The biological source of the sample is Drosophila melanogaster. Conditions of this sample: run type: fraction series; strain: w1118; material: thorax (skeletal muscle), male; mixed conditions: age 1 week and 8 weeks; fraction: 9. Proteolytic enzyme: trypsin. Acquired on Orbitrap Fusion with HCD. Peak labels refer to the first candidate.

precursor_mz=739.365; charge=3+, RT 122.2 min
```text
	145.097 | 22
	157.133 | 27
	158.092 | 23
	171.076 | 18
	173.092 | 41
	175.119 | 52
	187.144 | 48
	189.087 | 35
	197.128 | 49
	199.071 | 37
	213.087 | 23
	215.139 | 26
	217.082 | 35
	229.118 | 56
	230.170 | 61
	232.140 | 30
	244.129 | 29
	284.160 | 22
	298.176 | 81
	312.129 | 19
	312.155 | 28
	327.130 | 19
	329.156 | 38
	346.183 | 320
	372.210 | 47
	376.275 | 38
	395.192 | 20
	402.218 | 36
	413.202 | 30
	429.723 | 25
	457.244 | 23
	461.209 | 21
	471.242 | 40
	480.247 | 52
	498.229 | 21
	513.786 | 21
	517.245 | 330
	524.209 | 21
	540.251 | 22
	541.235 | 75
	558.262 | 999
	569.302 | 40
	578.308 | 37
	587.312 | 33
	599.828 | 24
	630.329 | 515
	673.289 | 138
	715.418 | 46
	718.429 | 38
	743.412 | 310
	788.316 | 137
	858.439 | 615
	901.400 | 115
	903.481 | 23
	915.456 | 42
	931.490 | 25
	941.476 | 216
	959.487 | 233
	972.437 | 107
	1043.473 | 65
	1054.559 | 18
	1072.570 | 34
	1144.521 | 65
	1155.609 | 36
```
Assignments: 175.119 -> y1 | 232.140 -> y2 | 346.183 -> y3 | 461.209 -> y4 | 558.262 -> y5 | 673.289 -> y6 | 788.316 -> y7 | 901.400 -> y8 | 972.437 -> y9 | 1043.473 -> y10 | 1144.521 -> y11 | 402.218 -> b2 | 517.245 -> b3 | 630.329 -> b4 | 743.412 -> b5 | 858.439 -> b6 | 959.487 -> b7 | 1072.570 -> b8 | 158.092 -> y1-NH3 | 329.156 -> y3-NH3 | 540.251 -> y5-H2O | 541.235 -> y5-NH3 | 941.476 -> b7-H2O | 1054.559 -> b8-H2O | 1155.609 -> b9-H2O | 715.418 -> a5 | 931.490 -> a7 | 145.097 -> internal-TA-CO | 173.092 -> internal-TA | 187.144 -> internal-TL-CO | 189.087 -> internal-DT-CO | 197.128 -> internal-TL-H2O | 199.071 -> internal-DT-H2O | 213.087 -> internal-DP | 215.139 -> internal-TL | 217.082 -> internal-DT | 229.118 -> internal-DL | 244.129 -> internal-TAA | 327.130 -> internal-PDN | 230.170 -> cleaved tag
Hits:
#1 (+229.16)-GDDLLDTLTAAIDDPDNGR, 0.99
Modifications: a TMT 6/10/11-plex tag on the N-terminus
Calculated monoisotopic mass: 2215.0807 Da
Bond coverage: 17 of 18
Taxon: Drosophila melanogaster
Measured neutral mass: 2215.073 Da
Stretches of unproven order: G1-D2